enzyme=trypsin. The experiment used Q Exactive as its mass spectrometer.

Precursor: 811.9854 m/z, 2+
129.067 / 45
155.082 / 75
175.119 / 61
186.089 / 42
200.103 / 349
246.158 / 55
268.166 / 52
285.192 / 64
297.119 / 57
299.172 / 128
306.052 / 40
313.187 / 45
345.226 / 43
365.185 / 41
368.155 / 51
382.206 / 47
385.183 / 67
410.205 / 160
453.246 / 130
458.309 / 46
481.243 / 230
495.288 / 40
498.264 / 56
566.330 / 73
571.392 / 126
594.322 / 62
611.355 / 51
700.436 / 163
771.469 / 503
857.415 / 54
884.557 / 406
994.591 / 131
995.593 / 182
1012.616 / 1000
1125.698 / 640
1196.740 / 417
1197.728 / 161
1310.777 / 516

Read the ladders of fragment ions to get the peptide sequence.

Precursor (2+) at m/z 811.9854: neutral mass 1621.956 Da.

y ladder as read from the C-terminus, with water plus a proton (19.018) as the base:
y1 175.119: +156.101 = R
y2 246.158: +71.039 = A
y3 345.226: +99.068 = V
y4 458.309: +113.083 = L/I
y5 571.392: +113.083 = L/I
y6 700.436: +129.044 = E
y7 771.469: +71.033 = A
y8 884.557: +113.088 = L/I
y9 1012.616: +128.059 = Q
y10 1125.698: +113.082 = L/I
y11 1196.740: +71.042 = A
y12 1310.777: +114.037 = N
The whole peptide (MH+) lies 312.19 above the last y ion, matching a gap consistent with R + R

b ions: N-terminus first, starting mass one proton (1.007):
b(n) 129.067: +128.060 = perhaps Q, or A + G (order unknown)
b(n) 200.103: +71.036 = A
b(n) 313.187: +113.084 = L/I
b(n) 498.264: +185.077 = perhaps A + N, or G + Q (order unknown)
b(n) 611.355: +113.091 = L/I

That gives (128.060 Da)ALNALQLAELLVAR; these steps do not settle the rest. I and L are not distinguished.

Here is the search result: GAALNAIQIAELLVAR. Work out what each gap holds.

GA accounts for the 128.060 gap (calc. 128.059).
Peptide mass: 1621.952 Da (calculated).

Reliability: very high
Annotated peaks:
| m/z | ion |
|---|---|
| 129.067 | b2 |
| 175.119 | y1 |
| 186.089 | NA internal |
| 200.103 | b3 |
| 246.158 | y2 |
| 285.192 | a4 |
| 299.172 | ALN internal |
| 313.187 | b4 |
| 345.226 | y3 |
| 410.205 | b5-NH3 |
| 458.309 | y4 |
| 481.243 | b6-NH3 |
| 498.264 | b6 |
| 571.392 | y5 |
| 594.322 | b7-NH3 |
| 611.355 | b7 |
| 700.436 | y6 |
| 771.469 | y7 |
| 884.557 | y8 |
| 995.593 | y9-NH3 |
| 1012.616 | y9 |
| 1125.698 | y10 |
| 1196.740 | y11 |
| 1310.777 | y12 |